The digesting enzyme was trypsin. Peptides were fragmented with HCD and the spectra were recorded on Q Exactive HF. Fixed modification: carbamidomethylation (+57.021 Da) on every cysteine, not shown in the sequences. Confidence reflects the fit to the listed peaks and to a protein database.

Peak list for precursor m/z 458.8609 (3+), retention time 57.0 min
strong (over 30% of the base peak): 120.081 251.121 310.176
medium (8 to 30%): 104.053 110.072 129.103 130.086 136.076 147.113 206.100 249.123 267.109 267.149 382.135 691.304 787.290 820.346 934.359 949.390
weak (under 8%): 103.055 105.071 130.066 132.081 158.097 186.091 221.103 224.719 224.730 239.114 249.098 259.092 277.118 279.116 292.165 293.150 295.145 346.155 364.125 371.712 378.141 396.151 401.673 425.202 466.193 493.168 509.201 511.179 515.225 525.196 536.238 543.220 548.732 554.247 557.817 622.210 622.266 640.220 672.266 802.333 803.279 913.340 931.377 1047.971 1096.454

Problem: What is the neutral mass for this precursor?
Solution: Using (m/z − 1.00728) × 3, the mass is 1373.561 Da.

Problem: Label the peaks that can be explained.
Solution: immonium M at 104.05, immonium H at 110.07, immonium F at 120.08, y(1)-H2O at 129.10, y(1)-NH3 at 130.09, immonium Y at 136.08, y(1) at 147.11, int EH-CO at 239.11, int EH-H2O at 249.10, int FE-CO at 249.12, a(2) at 251.12, int EE at 259.09, int EH at 267.11, int FF-CO at 267.15, int FE at 277.12, b(2) at 279.12, y(2)-H2O at 292.17, y(2)-NH3 at 293.15, int FF at 295.15, y(2) at 310.18, y(5)++ at 346.16, int HED-H2O at 364.13, int EEH-H2O at 378.14, int HED at 382.14, int EEH at 396.15, y(6)-H2O++ at 401.67, y(3) at 425.20, y(7)-H2O++ at 466.19, int EHED at 511.18, int EEHE at 525.20, y(4)-H2O at 536.24, int FEEH at 543.22, y(8)++ at 548.73, y(4) at 554.25, y(9)++ at 622.27, y(5) at 691.30, y(6)-H2O at 802.33, y(6) at 820.35, y(7)-H2O at 931.38, y(7) at 949.39, y(8) at 1096.45

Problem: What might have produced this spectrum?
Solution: MFFEEHEDYK
Estimated probability: 99%

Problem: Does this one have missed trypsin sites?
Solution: It has none.

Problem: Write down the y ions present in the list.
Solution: y1, y2, y3, y4, y5, y6, y7, y8 and y9.